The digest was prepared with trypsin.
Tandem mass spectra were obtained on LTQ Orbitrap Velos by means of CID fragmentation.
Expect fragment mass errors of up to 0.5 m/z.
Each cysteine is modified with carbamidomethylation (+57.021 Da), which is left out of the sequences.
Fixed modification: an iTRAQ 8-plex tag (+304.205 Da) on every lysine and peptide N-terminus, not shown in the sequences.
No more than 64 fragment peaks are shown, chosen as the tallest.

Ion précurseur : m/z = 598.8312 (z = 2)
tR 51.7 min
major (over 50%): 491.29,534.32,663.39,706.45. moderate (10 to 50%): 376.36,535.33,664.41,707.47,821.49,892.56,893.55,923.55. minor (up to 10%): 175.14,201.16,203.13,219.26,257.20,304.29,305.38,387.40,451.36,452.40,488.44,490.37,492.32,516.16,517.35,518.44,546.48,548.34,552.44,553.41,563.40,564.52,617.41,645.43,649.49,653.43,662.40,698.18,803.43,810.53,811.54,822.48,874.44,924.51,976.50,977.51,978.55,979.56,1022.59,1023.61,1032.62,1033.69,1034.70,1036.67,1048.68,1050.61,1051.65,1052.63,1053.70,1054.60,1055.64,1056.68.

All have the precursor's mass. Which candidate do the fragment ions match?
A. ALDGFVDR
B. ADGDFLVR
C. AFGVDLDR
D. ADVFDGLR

Select B (ADGDFLVR). Totals of matched b and y ions: 4 for A, 13 for B, 6 for C and 7 for D.

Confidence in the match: 99%
Explained peaks:
175.14: y(1)
257.20: y(2)-NH3
376.36: b(1)
387.40: y(3)
491.29: b(2)
492.32: b(2) iso1
517.35: y(4)-NH3
534.32: y(4)
535.33: y(4) iso1
548.34: b(3)
645.43: b(4)-H2O
649.49: y(5)
663.39: b(4)
664.41: b(4) iso1
706.45: y(6)
707.47: y(6) iso1
803.43: y(7)-H2O
810.53: b(5)
811.54: b(5) iso1
821.49: y(7)
822.48: y(7) iso1
923.55: b(6)
924.51: b(6) iso1
1022.59: b(7)
1023.61: b(7) iso1